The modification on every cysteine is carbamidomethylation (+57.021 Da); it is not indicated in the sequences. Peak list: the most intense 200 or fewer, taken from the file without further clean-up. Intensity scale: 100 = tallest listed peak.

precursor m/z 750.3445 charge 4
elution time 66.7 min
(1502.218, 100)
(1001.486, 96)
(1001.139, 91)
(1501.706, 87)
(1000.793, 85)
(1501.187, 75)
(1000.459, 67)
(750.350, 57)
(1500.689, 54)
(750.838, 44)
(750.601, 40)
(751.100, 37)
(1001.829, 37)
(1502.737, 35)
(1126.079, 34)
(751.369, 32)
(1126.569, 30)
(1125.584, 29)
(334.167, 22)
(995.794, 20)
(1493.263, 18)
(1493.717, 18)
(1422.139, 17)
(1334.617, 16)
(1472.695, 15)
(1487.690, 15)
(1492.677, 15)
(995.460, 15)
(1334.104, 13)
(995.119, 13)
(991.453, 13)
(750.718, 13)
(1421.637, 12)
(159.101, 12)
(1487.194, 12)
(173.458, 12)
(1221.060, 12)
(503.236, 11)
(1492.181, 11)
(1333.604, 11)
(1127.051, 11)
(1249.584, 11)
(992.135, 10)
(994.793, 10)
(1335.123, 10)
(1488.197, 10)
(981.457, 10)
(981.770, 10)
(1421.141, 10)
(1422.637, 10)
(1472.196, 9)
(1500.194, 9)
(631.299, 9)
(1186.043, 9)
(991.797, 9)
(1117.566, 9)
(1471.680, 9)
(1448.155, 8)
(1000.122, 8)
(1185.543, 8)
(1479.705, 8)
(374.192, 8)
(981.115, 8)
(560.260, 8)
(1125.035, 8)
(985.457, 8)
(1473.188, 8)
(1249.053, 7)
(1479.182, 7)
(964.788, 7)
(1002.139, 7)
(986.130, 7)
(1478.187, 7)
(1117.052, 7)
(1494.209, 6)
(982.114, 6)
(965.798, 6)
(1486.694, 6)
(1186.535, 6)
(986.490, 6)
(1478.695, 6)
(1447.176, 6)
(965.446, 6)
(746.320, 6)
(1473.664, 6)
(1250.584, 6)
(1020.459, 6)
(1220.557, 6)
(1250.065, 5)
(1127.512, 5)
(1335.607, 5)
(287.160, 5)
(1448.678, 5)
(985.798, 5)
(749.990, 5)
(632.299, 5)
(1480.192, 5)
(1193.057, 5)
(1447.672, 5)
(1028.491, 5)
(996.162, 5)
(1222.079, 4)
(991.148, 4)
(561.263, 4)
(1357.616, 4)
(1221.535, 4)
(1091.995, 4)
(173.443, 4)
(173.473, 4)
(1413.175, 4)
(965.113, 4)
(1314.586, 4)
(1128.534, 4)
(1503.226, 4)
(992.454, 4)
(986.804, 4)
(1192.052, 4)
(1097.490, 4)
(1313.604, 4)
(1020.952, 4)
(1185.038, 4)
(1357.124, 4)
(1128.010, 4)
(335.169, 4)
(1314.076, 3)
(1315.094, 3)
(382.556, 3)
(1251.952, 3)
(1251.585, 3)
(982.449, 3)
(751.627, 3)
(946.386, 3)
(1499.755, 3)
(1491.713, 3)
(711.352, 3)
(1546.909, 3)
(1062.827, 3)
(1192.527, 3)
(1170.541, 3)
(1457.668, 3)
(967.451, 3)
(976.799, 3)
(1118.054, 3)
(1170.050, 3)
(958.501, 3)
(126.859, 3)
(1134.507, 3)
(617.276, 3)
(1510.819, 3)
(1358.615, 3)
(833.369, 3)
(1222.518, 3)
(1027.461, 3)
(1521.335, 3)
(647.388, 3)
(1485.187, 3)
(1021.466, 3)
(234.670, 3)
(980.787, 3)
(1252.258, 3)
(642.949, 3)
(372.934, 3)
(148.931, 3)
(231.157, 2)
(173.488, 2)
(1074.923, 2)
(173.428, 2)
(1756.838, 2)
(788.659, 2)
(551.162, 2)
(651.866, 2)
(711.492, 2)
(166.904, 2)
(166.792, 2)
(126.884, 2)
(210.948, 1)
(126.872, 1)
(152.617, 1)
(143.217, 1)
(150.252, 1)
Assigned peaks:
z1 +R	159.10
z2 +Q	287.16
z3 +S	374.19
z4 +E	503.24
z6 +GG	617.28
z7 +E	746.32
z22++	1185.04
z25++ +EPA	1333.60
c2 +CR	334.17
c4 +EP	560.26
c5 +A	631.30
c19++	1092.00
c20++ +A	1127.51
c21++ +E	1192.05
c22++ +G	1220.56
c23++ +G	1249.05
c24++ +E	1313.60
c25++ +S	1357.12
c26++ +Q	1421.14
z5+H	561.26
precursor+++	1000.12
c2 isotope	335.17
c5 isotope	632.30
c20++ isotope	1128.01
z22++ isotope	1185.54
z22++ 2nd isotope	1186.04
z22++ 3rd isotope	1186.54
c22++ isotope	1221.06
z25++ isotope	1334.10
c25++ isotope	1357.62
c26++ isotope	1421.64
c26++ 2nd isotope	1422.14
c26++ 3rd isotope	1422.64
Suggested sequence: CREPARVTLPAPEEEEDGEAEGGESQR 0.90
Error: +4.0 ppm; Share of listed intensity explained: 13%; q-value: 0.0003; Protein: Short transient receptor potential channel 3 (Trpc3, Q9QZC1); Residues: 8-34; Organism: Mus musculus; Precursor neutral mass: 2997.349 Da

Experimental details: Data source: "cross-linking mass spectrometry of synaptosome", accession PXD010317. The material is from Mus musculus. Sample details: run type: fraction series; strain: C57BL/6; material: cerebellum; extract: synaptosome fraction; treatment: DSSO cross-linking; fraction: SCX fraction 19. The peptides come from proteins digested with trypsin. MS instrument: LTQ Orbitrap Elite | fragmentation: ETD.